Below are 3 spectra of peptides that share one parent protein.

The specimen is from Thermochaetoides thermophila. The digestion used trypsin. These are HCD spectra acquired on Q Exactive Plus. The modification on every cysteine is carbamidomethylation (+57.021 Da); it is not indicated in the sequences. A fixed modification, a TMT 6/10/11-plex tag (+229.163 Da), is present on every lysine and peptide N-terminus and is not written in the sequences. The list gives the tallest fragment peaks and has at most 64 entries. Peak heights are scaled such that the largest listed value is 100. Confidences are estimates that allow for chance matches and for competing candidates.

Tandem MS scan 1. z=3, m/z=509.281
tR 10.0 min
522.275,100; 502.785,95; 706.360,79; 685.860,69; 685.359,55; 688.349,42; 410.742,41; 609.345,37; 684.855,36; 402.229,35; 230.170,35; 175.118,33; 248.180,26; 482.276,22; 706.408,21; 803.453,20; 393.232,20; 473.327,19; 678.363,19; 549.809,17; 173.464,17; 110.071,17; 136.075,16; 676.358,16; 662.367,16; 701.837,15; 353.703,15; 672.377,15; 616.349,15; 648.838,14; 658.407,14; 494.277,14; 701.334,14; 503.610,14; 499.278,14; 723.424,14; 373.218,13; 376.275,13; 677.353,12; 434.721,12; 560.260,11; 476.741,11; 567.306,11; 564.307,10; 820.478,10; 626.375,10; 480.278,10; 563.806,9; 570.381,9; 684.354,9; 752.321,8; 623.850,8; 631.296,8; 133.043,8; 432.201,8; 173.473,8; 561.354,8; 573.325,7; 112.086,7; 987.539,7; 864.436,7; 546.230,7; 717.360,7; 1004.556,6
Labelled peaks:
y_1 +R	175.118
y_3 +PT	373.218
y_5 +PR	626.375
y_6 +P	723.424
y_7 +P	820.478
y_7^2	410.742
y_9 +PS	1004.556
y_9^2	502.785
y_10^2 +E	567.306
b_1 +Y	393.232
b_2 +E	522.275
b_4 +PS	706.360
b_10^2	676.358
y_5-17	609.345
y_6-17^2	353.703
y_7-17	803.453
y_7-17^2	402.229
y_9-17	987.539
b_4-18	688.349
a_2	494.277
a_4	678.363
p-17^3	503.610
R-17 immonium	112.086
Y immonium	136.075
intact tag	230.170
Match: YEPSPPPRPTR [secure]

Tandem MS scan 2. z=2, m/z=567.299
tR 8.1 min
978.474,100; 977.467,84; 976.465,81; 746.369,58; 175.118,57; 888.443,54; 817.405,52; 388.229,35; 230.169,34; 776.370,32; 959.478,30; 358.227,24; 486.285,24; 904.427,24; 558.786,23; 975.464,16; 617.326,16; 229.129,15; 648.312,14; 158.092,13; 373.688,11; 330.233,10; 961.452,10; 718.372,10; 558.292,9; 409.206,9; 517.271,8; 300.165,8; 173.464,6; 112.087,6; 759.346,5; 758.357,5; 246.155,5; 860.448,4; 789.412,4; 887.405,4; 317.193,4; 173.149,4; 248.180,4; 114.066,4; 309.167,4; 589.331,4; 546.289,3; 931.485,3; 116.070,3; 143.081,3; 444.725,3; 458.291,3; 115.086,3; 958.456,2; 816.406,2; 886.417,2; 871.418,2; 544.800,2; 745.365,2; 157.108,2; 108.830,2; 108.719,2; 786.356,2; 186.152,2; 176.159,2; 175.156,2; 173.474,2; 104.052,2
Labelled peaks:
y_1 +R	175.118
y_2 +A	246.155
y_3 +A	317.193
y_4 +A	388.229
y_5 +E	517.271
y_6 +M	648.312
y_7 +Q	776.370
b_1 +Q	358.227
b_2 +Q	486.285
b_3 +M	617.326
b_4 +E	746.369
b_5 +A	817.405
b_6 +A	888.443
b_7 +A	959.478
y_1-18	157.108
y_1-17	158.092
y_2-17	229.129
y_3-17	300.165
y_7-18	758.357
y_7-17	759.346
b_6-17	871.418
a_1	330.233
a_2	458.291
a_3	589.331
a_4	718.372
a_5	789.412
a_6	860.448
a_7	931.485
p-18^2	558.292
p-17^2	558.786
internal AA-28	115.086
internal AA	143.081
M immonium	104.052
R-17 immonium	112.087
intact tag	230.169
Match: QQMEAAAR [secure]

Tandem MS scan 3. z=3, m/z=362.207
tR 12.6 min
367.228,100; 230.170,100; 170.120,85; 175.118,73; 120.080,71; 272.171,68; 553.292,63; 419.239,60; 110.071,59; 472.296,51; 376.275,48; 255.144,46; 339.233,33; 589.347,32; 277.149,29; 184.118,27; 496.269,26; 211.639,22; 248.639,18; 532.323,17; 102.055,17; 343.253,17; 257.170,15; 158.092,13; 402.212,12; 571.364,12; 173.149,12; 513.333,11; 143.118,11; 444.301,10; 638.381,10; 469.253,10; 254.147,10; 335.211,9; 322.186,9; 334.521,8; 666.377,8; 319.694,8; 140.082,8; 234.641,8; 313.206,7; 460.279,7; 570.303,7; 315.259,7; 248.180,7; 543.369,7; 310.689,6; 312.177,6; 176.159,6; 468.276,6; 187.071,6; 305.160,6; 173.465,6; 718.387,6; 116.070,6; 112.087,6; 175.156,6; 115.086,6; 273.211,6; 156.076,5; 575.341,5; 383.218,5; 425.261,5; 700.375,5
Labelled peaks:
y_1 +R	175.118
y_2 +P	272.171
y_3 +F	419.239
y_4 +I	532.323
y_5 +G	589.347
y_6 +E	718.387
b_1 +H	367.228
b_1^2	184.118
b_2 +E	496.269
b_2^2	248.639
b_3 +G	553.292
b_3^2	277.149
b_4 +I	666.377
y_1-17	158.092
y_2-17	255.144
y_3-17	402.212
y_6-18	700.375
a_1	339.233
a_2	468.276
a_4	638.381
internal EG	187.071
E immonium	102.055
H immonium	110.071
R-17 immonium	112.087
F immonium	120.080
intact tag	230.170
Match: HEGIFPR [secure]

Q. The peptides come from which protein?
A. Putative myosin I binding protein (CTHT_0037770, G0S869, Chaetomium thermophilum).

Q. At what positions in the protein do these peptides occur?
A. HEGIFPR (50-56), YEPSPPPRPTR (62-72), QQMEAAAR (317-324).

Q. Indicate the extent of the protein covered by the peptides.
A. covered=26; length=1215 residues; coverage=2%